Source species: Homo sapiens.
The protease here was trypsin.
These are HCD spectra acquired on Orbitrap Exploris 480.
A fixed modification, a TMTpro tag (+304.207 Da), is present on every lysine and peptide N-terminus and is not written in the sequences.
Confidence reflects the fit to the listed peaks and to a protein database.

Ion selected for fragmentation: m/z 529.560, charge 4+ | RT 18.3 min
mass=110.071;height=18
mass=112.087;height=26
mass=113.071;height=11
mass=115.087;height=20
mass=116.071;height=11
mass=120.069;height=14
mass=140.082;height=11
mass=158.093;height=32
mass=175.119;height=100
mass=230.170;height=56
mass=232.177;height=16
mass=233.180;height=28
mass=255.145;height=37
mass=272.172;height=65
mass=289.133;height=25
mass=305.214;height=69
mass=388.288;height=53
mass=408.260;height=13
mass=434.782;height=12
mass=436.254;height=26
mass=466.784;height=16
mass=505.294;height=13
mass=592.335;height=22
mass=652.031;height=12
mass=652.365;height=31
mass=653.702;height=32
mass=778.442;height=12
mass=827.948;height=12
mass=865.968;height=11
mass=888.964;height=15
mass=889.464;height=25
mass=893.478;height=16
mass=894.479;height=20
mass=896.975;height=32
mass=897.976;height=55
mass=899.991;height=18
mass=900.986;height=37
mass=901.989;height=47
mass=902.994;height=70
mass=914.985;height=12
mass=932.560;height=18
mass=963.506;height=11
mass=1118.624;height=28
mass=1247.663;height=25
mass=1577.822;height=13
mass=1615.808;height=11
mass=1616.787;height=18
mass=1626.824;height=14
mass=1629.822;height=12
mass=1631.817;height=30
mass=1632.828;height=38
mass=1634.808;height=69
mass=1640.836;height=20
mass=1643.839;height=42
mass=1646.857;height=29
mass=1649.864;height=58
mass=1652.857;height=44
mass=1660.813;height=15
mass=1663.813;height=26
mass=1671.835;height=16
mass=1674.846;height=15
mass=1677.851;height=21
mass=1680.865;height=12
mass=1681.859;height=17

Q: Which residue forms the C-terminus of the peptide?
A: Arginine, symbol R.

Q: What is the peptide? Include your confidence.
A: MKEGENNKPR 99%

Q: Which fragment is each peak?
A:
  175.119 y1
  272.172 y2
  932.560 y5
  466.784 y5²⁺
  1118.624 y7
  1247.663 y8
  436.254 b1
  434.782 b2²⁺
  592.335 b5²⁺
  158.093 y1-NH3
  255.145 y2-NH3
  408.260 a1
  112.087 R-NH3 immonium
  305.214 cleaved tag

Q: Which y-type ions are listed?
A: y1, y2, y5, y7 and y8.

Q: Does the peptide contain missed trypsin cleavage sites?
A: 1 missed, following K2.

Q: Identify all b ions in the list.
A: b1, b2 and b5.